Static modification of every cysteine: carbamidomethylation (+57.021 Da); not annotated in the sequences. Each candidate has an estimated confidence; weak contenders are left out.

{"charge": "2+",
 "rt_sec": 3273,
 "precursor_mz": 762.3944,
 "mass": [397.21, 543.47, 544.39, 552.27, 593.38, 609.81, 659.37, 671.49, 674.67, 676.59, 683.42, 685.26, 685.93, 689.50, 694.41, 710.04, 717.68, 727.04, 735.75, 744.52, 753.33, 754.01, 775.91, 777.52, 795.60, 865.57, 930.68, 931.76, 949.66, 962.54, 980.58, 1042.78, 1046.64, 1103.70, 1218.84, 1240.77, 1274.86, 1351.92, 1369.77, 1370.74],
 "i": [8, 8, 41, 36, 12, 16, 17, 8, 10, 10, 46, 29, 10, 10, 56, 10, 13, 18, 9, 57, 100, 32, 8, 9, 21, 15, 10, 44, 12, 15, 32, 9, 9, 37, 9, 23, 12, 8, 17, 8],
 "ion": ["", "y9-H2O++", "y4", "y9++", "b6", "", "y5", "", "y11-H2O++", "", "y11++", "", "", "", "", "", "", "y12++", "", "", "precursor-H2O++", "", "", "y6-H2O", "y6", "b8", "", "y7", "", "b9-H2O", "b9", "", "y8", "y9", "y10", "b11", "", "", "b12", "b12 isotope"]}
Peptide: ASFDGDK[Label:13C(6)15N(2)]K[Label:13C(6)15N(2)]DFLEK[Label:13C(6)15N(2)] - firm, 99%
Error: +0.8 ppm
Bonds covered: 11 of 12
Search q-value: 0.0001
Species: Staphylococcus aureus
Neutral mass: 1522.774 Da

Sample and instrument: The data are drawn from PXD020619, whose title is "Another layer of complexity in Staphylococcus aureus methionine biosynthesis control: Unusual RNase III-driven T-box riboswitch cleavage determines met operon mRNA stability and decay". The specimen is from Staphylococcus aureus subsp. aureus str. Newman. The peptides come from proteins digested with trypsin. Fragmentation: CID. Fragment masses are of low resolution, good to about 0.5 m/z.